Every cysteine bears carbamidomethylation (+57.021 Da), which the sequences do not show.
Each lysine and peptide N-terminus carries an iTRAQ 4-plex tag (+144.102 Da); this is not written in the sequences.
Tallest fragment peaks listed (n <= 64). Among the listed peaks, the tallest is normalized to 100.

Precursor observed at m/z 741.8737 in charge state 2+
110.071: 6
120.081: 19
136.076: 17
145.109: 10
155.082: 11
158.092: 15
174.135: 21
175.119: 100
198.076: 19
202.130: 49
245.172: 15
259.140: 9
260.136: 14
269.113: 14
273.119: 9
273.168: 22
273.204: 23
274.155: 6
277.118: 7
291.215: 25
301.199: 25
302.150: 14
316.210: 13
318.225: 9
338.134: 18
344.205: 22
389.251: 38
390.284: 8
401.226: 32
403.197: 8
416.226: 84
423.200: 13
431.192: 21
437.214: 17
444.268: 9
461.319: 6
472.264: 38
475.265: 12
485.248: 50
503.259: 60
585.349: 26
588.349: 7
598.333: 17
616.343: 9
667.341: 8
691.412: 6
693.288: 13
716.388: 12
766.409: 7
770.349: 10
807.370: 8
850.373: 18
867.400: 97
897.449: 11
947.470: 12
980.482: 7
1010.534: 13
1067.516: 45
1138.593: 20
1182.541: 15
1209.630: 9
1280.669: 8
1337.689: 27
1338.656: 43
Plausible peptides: {"GVDSIPGFEFDR": "near certain"}
Molecular formula: C64[13C]3H99N16[15N]O21 | Theoretical neutral mass: 1481.7272 Da | Mass error: +3.8 ppm | Protein: Aminopeptidase B (Rnpep, Q8VCT3) | Location: 470-481 | Species: Mus musculus | Neutral mass: 1481.733 Da | Residues the ladder does not order: G7-E9, F10-D11
Ions assigned: 120.081 imm(F), 145.109 tag ion, 155.082 PG internal, 158.092 y(1)-NH3, 174.135 a(1), 175.119 y(1), 202.130 b(1), 273.119 y(2)-NH3, 273.204 a(2), 277.118 FE internal, 301.199 b(2), 302.150 PGF internal, 416.226 b(3), 431.192 PGFE internal, 437.214 y(3), 475.265 a(4), 485.248 b(4)-H2O, 503.259 b(4), 588.349 a(5), 598.333 b(5)-H2O, 616.343 b(5), 693.288 PGFEFD internal, 770.349 y(6), 850.373 y(7)-NH3, 867.400 y(7), 980.482 y(8), 1067.516 y(9), 1182.541 y(10)

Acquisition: The sample material stems from Mus musculus. Sample conditions: material: sperm; itraq mix: Cmtm4 knockout and wild type. The peptides come from proteins digested with trypsin. Spectra were acquired on Q Exactive.